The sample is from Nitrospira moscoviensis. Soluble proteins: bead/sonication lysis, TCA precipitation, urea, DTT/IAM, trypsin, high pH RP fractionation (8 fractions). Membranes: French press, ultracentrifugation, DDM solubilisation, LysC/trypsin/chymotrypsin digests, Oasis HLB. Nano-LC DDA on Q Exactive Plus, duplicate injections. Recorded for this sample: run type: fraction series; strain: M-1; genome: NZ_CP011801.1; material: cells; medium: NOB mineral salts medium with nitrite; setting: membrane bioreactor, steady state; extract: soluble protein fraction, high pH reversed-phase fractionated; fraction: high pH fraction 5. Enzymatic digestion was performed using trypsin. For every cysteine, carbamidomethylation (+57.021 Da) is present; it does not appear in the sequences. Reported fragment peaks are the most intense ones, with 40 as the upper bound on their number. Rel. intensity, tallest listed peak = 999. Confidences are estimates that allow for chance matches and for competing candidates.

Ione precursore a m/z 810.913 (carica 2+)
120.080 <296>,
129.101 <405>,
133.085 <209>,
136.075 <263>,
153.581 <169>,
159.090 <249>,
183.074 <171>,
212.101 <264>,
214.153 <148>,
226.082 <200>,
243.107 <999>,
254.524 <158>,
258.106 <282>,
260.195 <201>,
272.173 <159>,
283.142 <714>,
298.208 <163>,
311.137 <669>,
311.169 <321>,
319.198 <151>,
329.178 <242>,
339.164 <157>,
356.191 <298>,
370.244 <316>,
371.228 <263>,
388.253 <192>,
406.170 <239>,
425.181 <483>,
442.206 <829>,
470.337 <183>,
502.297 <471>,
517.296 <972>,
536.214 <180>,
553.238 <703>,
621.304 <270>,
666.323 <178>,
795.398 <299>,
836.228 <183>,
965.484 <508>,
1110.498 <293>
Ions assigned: 319.198 [y3 +ATK]; 517.296 [y5 +PT]; 965.484 [y9]; 258.106 [b3 +EAG]; 129.101 [y1-H2O]; 183.074 [b2-H2O]; 339.164 [b4-H2O]; 136.075 [imm. Y]; 159.090 [imm. W]
Peptide candidates:
1) EAGVWIYGLDPTATK	fairly confident, 90%
PTMs: none | Formula: C75H113N17O23 | Matched intensity: 23% | Protein match: Putative TrmH family tRNA/rRNA methyltransferase YacO (yacO, A0A0K2GJM8) | Residues: 173-187 | Measured neutral mass: 1619.811 Da | Order not fixed by the main ion series: E1-G3, V4-I6, Y7-D10, P11-T12, A13-K15